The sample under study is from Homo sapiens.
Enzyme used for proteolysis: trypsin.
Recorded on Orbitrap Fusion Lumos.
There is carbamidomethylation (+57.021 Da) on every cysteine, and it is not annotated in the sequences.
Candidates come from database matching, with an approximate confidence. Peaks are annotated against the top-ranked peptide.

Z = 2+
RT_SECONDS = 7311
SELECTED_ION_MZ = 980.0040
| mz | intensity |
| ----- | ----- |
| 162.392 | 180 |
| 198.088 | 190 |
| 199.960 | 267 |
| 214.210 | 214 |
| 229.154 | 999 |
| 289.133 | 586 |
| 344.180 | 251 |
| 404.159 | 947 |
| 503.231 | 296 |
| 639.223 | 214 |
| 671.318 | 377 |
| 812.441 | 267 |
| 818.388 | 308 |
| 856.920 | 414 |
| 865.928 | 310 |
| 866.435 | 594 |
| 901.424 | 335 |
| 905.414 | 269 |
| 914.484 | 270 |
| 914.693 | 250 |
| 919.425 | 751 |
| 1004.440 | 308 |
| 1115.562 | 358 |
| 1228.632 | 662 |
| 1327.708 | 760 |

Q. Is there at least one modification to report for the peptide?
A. No, nothing to report.

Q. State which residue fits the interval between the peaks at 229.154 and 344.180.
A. Gap of 115.026 observed, consistent with residue mass 115.027 for aspartate (D).

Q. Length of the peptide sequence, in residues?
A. Length: 17 residues.

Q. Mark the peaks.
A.
229.15 y2 +PI
344.18 y3 +D
671.32 b6
818.39 b7 +F
919.43 b8 +T
1115.56 b10 +PV
1228.63 b11 +L
1327.71 b12 +V
865.93 b15++ +CKD
901.42 b8-H2O
856.92 b15-H2O++
289.13 internal CK
404.16 internal CKD
503.23 internal VCKD
866.44 b15++ iso1

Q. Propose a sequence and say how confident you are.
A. EGISFHFTPVLVCKDPI
Conf.: 0.99

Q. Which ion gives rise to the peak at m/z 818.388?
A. The signal at m/z 818.388 is annotated b7: the first 7 residues (EGISFHF), charge 1+.

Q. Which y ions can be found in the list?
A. y2 and y3.